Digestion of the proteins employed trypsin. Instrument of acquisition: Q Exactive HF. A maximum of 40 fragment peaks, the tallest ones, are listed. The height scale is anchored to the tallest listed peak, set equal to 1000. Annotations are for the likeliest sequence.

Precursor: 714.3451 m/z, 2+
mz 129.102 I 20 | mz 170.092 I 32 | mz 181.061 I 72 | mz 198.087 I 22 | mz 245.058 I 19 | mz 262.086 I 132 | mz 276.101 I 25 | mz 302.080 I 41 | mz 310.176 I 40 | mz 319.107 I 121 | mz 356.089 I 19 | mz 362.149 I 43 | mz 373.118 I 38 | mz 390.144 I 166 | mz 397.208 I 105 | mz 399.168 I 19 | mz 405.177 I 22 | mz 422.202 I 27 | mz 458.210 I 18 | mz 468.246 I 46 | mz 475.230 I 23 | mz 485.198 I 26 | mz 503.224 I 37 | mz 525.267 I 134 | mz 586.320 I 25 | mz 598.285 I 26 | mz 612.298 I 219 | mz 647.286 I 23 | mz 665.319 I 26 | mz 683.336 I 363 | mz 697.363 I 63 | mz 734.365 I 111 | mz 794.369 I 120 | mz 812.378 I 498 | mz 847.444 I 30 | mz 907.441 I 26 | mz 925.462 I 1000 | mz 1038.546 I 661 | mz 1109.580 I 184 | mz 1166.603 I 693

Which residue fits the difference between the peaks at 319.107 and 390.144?
Peak-to-peak difference 71.037; matches alanine (A), residue mass 71.037.

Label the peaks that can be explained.
mz,ion
310.176,y2
397.208,y3
468.246,y4
525.267,y5
612.298,y6
683.336,y7
812.378,y8
925.462,y9
1038.546,y10
1109.580,y11
1166.603,y12
262.086,b2
319.107,b3
390.144,b4
503.224,b5
129.102,y1-H2O
665.319,y7-H2O
794.369,y8-H2O
198.087,b2-CH4SO
245.058,b2-NH3
302.080,b3-NH3
373.118,b4-NH3
362.149,a4
475.230,a5
276.101,M[Oxidation]GA internal

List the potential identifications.
NM[Oxidation]GAILEASGASYK
Assignment confidence: 99%

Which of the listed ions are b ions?
b2, b3, b4 and b5.

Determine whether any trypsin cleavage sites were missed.
Missed sites: 0.